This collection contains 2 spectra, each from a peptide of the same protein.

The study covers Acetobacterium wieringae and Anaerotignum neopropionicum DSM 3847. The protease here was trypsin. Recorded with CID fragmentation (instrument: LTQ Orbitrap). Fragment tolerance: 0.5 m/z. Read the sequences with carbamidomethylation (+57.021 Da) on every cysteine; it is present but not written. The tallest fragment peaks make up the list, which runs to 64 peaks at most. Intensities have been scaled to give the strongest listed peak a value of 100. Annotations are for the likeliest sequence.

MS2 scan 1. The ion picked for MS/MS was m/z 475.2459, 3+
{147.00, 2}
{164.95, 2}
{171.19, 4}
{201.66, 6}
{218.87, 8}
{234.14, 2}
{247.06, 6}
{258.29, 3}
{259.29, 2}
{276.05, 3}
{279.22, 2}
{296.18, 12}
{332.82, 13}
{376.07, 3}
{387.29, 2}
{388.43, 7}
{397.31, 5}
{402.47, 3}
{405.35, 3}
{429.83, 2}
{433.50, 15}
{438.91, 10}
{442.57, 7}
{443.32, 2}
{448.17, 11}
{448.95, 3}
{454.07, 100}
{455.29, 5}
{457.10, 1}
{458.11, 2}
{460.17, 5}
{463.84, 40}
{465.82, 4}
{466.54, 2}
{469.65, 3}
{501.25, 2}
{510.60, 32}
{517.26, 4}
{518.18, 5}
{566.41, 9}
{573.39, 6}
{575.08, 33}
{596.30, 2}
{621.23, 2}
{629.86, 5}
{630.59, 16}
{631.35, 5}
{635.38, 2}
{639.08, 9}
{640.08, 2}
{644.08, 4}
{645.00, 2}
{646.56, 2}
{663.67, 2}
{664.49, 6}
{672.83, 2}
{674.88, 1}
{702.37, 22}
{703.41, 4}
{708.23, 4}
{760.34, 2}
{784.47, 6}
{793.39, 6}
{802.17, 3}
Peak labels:
147.00,y1 +K
517.26,y4 +DRV
664.49,y5 +F
332.82,y5++
793.39,y6 +E
397.31,y6++
510.60,y8++ +II
575.08,y9++ +E
639.08,y10++ +Q
276.05,b2 +M[Oxidation]Q
518.18,b4 +EI
760.34,b6 +IE
454.07,y7++ or b7++
Candidate: M[Oxidation]QEIIEFDRVK
How sure: 99%
Lower-ranked matches: none

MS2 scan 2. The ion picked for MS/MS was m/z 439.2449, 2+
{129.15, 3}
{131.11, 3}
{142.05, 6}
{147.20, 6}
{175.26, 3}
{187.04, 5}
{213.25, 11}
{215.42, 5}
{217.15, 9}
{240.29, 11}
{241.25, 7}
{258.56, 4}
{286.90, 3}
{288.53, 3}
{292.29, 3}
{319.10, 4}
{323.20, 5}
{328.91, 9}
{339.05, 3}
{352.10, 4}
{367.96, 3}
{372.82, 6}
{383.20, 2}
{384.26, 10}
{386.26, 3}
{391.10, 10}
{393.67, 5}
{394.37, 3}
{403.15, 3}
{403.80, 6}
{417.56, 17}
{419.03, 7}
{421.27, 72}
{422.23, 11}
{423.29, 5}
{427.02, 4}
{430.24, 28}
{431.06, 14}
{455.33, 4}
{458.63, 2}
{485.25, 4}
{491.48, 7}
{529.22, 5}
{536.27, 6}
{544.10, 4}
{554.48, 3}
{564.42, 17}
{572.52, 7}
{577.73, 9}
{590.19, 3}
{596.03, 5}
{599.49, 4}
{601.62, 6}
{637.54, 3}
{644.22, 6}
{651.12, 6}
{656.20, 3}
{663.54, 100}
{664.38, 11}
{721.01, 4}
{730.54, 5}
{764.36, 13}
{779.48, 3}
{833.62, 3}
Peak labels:
175.26,y1 +R
564.42,y4 +EM[Oxidation]L
663.54,y5 +V
764.36,y6 +T
572.52,b5-H2O
430.24,p-H2O++
664.38,y5 M+1
Candidate: ITVEM[Oxidation]LR
How sure: 95%
Lower-ranked matches: none

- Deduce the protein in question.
  DNA gyrase subunit A (gyrA, A0ABY6HED1, Acetobacterium wieringae).

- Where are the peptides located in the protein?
  MQEIIEFDRVK (1-11), ITVEMLR (132-138).

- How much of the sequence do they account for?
  In residues: 18 of 836, or 2%.